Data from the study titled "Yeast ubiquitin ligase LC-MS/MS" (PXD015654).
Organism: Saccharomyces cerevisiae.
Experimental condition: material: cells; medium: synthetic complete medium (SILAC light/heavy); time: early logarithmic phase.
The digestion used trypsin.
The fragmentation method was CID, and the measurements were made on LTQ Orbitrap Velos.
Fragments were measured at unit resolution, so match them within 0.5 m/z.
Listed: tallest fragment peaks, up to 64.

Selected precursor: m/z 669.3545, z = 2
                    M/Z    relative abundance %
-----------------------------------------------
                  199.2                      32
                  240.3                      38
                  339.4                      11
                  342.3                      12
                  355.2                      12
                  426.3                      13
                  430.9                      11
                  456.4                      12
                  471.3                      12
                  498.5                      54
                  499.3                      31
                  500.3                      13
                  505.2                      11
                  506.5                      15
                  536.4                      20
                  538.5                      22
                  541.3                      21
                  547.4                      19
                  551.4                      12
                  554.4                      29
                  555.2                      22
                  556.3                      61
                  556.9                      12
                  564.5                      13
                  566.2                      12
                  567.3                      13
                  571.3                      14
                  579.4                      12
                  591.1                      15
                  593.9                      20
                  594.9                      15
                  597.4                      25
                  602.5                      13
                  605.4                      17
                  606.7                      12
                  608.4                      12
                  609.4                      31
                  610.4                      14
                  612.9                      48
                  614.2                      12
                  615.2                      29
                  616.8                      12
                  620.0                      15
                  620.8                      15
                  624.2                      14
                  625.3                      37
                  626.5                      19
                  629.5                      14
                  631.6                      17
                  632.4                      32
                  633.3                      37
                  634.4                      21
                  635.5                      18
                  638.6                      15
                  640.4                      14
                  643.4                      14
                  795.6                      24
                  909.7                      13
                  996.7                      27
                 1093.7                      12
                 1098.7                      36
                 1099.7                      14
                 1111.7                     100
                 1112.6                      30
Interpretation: IIDSNYK[+6.0201]EESK[+6.0201] (very high, 99%)
Theoretical neutral mass: 1336.6913 Da | Share of listed intensity explained: 38% | Species: Saccharomyces cerevisiae
Peak identities:
199.2 a2
240.3 y2
342.3 b3
498.5 y4
556.3 y9++
612.9 y10++
632.4 y5
795.6 y6
909.7 y7
996.7 y8
1098.7 b9
1099.7 b9 13C
1111.7 y9
1112.6 y9 13C